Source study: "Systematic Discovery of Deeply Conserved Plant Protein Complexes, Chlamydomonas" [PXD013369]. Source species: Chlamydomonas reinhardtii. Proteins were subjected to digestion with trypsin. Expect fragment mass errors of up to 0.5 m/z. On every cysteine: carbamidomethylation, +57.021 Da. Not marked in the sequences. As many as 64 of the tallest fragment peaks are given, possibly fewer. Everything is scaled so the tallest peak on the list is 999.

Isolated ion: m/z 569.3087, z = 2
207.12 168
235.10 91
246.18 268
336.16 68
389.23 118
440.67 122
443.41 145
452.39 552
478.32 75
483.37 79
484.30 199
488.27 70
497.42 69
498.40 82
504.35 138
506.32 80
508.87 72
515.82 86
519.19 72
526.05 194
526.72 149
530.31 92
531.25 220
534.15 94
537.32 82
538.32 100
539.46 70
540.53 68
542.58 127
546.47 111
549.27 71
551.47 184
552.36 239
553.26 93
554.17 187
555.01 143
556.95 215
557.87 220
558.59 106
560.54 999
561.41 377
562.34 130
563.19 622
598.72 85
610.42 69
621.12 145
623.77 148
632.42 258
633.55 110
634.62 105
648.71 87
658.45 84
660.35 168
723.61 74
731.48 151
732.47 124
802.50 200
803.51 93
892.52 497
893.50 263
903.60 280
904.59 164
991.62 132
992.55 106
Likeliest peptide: SFTAVKEEVK
Confidence: 99%
Mass error: -4.3 ppm
Cleavages seen: 8 of 9
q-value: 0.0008
Taxon: Chlamydomonas reinhardtii
Labelled peaks: 207.12 is a2 | 235.10 is b2 | 246.18 is y2 | 336.16 is b3 | 389.23 is b4-H2O | 452.39 is y8 2+ | 478.32 is a5 | 488.27 is b5-H2O | 504.35 is y4 | 506.32 is b5 | 526.05 is y9 2+ | 560.54 is parent-H2O 2+ | 632.42 is y5 | 633.55 is y5 isotope | 731.48 is y6 | 802.50 is y7 | 803.51 is y7 isotope | 892.52 is b8 | 893.50 is b8 isotope | 903.60 is y8 | 904.59 is y8 isotope | 991.62 is b9 | 992.55 is b9 isotope